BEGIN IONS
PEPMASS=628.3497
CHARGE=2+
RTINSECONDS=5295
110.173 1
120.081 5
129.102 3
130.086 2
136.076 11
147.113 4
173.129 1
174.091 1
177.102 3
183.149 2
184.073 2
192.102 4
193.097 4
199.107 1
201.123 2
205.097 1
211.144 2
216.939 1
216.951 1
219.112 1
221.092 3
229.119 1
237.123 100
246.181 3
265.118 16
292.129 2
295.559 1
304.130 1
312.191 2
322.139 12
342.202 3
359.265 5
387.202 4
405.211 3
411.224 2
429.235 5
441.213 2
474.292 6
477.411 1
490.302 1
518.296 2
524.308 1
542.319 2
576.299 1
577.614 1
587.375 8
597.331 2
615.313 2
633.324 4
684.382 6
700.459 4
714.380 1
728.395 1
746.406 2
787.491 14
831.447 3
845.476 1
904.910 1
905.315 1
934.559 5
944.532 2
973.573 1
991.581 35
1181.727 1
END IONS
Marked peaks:
- 147.113: y1
- 246.181: y2
- 359.265: y3
- 474.292: y4
- 587.375: y5
- 700.459: y6
- 787.491: y7
- 934.559: y8
- 991.581: y9
- 265.118: b2
- 322.139: b3
- 129.102: y1-H2O
- 130.086: y1-NH3
- 973.573: y9-H2O
- 304.130: b3-H2O
- 237.123: a2
- 173.129: internal SI-CO
- 177.102: internal GF-CO
- 193.097: internal YG-CO
- 201.123: internal SI
- 205.097: internal GF
- 221.092: internal YG
- 229.119: internal ID
- 292.129: internal GFS
- 342.202: internal IID
- 405.211: internal GFSI
- 429.235: internal SIID
- 120.081: immonium F
- 136.076: immonium Y
Potential peptides: {"TYGFSIIDIVK": 0.99}
Modifications: none
Precursor error: -0.9 ppm
Matched intensity: 80%
Backbone bonds with an ion: 9 of 10
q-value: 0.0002
Protein: Fatty acid synthase complex subunit beta (A0A0F7SU12)
Location: 1750-1760
Order not fixed by the main ion series: T1-Y2
Another precursor seems to contribute: TPILFPFPPAR/2 at m/z 628.37, with b2 199.107, b3 312.191, y6 684.382, y7 831.447, y8 944.532

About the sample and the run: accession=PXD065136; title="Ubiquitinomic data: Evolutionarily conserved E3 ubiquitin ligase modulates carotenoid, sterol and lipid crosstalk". organism=Phaffia rhodozyma. Sample conditions: strain: CBS 6938; genotype: wild type; material: cells; time: 12 h culture; extract: K-ε-GG ubiquitin remnant peptide enrichment. Digestion of the proteins employed trypsin. MS/MS on Q Exactive HF-X, fragmentation by HCD.